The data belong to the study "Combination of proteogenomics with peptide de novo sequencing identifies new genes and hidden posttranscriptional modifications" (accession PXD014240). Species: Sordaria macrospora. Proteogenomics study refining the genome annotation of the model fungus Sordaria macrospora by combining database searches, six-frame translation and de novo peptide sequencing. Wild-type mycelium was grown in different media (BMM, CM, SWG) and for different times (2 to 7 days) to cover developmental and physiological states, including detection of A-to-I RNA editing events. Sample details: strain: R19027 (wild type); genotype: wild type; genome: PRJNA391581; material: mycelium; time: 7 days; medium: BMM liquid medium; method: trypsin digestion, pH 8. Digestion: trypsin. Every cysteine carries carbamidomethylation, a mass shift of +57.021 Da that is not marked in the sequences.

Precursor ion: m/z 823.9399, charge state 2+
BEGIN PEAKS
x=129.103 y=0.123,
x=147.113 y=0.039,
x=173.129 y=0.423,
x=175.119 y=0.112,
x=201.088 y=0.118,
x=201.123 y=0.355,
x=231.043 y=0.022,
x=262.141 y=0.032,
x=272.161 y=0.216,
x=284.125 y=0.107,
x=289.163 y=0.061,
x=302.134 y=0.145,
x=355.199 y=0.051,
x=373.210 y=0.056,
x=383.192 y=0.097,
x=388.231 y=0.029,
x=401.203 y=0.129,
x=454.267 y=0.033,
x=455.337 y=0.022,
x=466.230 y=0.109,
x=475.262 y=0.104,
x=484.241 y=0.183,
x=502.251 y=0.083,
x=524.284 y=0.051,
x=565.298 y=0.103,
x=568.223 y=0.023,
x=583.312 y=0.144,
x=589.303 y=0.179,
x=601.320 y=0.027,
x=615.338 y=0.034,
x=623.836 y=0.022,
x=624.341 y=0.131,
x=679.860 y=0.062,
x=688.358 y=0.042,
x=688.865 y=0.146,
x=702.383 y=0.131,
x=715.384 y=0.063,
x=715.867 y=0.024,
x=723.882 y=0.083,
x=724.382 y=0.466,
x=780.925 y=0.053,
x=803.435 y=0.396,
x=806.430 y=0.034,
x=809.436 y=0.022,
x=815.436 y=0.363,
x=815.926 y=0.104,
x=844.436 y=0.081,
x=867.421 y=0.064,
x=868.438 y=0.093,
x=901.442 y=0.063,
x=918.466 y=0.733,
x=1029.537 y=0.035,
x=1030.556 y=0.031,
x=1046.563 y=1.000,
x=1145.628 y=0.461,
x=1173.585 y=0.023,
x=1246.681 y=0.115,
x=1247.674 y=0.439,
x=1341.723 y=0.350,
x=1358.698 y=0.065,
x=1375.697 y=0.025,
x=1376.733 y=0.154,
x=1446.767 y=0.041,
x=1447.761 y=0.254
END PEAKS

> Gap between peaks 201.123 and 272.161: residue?
The residue matching the gap of 71.038 is alanine (A), residue mass 71.037.

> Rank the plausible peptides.
1. SIAETVKDTLNSVNR (prob. 99%)

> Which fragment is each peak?
ion	m/z
a2	173.129
y1	175.119
int. AE	201.088
b2	201.123
b3	272.161
int. AET-H2O	284.125
y2	289.163
int. AET	302.134
a4	373.210
b4-H2O	383.192
y3	388.231
b4	401.203
y4	475.262
b5-H2O	484.241
b5	502.251
b6-H2O	583.312
y5	589.303
b6	601.320
y11-NH3²⁺	615.338
y11²⁺	623.836
b13²⁺	679.860
y12²⁺	688.358
y6	702.383
y13²⁺	723.882
y7	803.435
precursor-NH3²⁺	815.436
b8	844.436
y8-NH3	901.442
y8	918.466
y9-NH3	1029.537
y9	1046.563
y10	1145.628
y11	1246.681
b13	1358.698
y12	1375.697
y13	1446.767

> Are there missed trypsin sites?
1, after K7.